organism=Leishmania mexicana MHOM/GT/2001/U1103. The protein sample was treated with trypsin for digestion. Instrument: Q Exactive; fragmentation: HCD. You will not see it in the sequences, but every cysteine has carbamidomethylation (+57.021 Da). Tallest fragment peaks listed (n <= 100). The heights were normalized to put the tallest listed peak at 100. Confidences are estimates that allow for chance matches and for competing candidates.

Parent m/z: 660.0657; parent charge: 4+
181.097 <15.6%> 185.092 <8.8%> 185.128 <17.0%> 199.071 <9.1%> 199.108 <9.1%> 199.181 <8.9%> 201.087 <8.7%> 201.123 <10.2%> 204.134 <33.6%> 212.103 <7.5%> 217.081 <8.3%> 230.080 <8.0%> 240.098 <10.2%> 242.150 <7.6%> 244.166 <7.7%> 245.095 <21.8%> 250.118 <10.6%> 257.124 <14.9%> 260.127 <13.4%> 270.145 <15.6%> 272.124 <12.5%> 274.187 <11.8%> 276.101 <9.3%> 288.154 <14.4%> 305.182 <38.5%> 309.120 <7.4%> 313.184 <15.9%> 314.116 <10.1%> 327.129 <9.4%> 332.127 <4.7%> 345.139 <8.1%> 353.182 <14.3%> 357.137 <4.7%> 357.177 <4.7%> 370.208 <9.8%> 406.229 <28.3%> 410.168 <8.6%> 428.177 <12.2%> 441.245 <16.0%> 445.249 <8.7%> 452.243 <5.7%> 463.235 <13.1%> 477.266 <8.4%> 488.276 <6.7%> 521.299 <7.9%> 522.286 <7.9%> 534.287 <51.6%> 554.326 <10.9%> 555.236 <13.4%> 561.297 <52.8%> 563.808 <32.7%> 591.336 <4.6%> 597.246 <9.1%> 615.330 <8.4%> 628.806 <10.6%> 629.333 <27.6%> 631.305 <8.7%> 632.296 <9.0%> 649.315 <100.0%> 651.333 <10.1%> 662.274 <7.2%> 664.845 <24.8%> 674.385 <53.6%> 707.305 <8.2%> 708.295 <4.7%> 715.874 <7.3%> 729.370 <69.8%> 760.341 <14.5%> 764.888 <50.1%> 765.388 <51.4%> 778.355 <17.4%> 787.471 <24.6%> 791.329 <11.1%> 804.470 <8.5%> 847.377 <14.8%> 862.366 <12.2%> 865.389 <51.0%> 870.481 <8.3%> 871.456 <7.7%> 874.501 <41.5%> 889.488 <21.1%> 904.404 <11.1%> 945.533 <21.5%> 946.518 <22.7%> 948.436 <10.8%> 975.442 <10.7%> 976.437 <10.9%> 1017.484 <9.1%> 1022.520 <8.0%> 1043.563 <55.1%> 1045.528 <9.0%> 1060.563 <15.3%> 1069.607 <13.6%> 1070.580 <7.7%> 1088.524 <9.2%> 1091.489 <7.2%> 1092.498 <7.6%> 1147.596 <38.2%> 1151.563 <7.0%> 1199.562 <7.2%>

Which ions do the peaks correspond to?
y2 204.13
y3 305.18
y4 406.23
y5 477.27
y6 534.29
y7 649.32
y8 778.36
y9 865.39
y11(2+) 555.24
b2 185.13
b3 313.18
b4 441.25
b5 554.33
b7 804.47
b10(2+) 563.81
b11(2+) 629.33
b12(2+) 664.85
b13(2+) 729.37
b14(2+) 764.89
y3-NH3 288.15
y7-H2O 631.31
y8-H2O 760.34
y9-H2O 847.38
internal-SE-H2O 199.07
internal-AE 201.09
internal-SE 217.08
internal-LQ 242.15
internal-PM(ox) 245.10
internal-QQ 257.12
internal-AEA 272.12
internal-MAE-H2O 314.12
internal-MAE 332.13
internal-N(deam)GAT 345.14
internal-LQQ 370.21
b14(2+) iso1 765.39

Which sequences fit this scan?
- ALQQLLHQHGMAEAPM(ox)SEN(deam)GATTGK (confidence 99%)